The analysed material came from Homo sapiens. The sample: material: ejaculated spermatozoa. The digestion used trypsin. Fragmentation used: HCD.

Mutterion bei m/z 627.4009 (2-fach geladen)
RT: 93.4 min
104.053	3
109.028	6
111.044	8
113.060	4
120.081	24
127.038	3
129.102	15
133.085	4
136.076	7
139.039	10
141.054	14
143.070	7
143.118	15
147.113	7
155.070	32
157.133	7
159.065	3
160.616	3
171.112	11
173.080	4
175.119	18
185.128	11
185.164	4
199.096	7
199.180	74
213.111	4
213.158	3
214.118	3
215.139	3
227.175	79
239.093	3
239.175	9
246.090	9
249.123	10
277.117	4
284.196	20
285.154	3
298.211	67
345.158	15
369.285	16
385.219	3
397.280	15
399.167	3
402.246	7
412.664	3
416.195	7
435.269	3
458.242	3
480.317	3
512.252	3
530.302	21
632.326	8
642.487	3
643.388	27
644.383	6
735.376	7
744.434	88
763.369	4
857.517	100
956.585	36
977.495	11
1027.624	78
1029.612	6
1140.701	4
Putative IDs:
  ILAVITIQAGVR (near certain)
Modifications: none | Calculated mass: 1252.7867 Da | Precursor mass error: +0.4 ppm | Matched intensity: 71% | Bond coverage: 9 of 11 | Protein match: IQ domain-containing protein N (IQCN, Q9H0B3) | Species: Homo sapiens
Peaks accounted for: 175.119 is y1 +R | 402.246 is y4 +AGV | 530.302 is y5 +Q | 643.388 is y6 +I | 744.434 is y7 +T | 857.517 is y8 +I | 956.585 is y9 +V | 1027.624 is y10 +A | 1140.701 is y11 +L | 227.175 is b2 +IL | 298.211 is b3 +A | 397.280 is b4 +V | 385.219 is y4-NH3 | 199.180 is a2 | 369.285 is a4 | 143.118 is AV-CO internal | 157.133 is LA-CO internal | 171.112 is AV internal | 185.128 is LA internal | 185.164 is VI-CO internal | 213.158 is VI internal | 215.139 is IT internal | 284.196 is LAV internal